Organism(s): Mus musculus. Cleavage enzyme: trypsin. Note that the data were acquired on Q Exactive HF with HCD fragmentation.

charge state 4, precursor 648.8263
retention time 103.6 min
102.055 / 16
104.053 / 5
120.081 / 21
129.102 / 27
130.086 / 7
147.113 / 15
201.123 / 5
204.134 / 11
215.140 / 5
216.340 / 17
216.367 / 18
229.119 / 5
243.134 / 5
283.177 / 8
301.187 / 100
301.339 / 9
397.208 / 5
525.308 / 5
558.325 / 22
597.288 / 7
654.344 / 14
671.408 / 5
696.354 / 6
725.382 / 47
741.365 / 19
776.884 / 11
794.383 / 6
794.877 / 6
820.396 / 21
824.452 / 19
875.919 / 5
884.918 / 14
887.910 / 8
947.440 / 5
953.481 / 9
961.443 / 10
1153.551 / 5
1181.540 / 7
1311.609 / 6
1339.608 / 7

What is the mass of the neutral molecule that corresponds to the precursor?
Applying (m/z − 1.00728) × 4 yields 2591.276 Da.

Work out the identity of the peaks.
147.113,y1 +K
204.134,y2 +G
301.187,y3 +P
558.325,y6 +GSI
671.408,y7 +L
741.365,y14 2+
776.884,y15 2+ +A
820.396,y16 2+ +S
884.918,y17 2+ +E
283.177,b3 +KPG
525.308,b5 +LE
654.344,b6 +E
725.382,b7 +A
824.452,b8 +V
887.910,b17 2+
961.443,b18 2+ +F
129.102,y1-H2O
130.086,y1-NH3
875.919,y17-H2O 2+
201.123,internal SI
215.140,internal LE-CO
229.119,internal VE
243.134,internal LE
397.208,internal PGLE
597.288,internal PGLEEA
102.055,E immonium
104.053,M immonium
120.081,F immonium

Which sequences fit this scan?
{"KPGLEEAVESACAMRDSFLGSIPGK": "very high, 99%"}

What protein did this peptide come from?
Isoleucine--tRNA ligase, mitochondrial (Iars2, Q8BIJ6), residues 872 to 896.

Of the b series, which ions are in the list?
b3, b5, b6, b7, b8, b17 and b18.

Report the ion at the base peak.
The peak at m/z 301.187 belongs to y3, i.e. the last 3 residues (PGK), charge 1+.

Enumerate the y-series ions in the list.
y1, y2, y3, y6, y7, y14, y15, y16 and y17.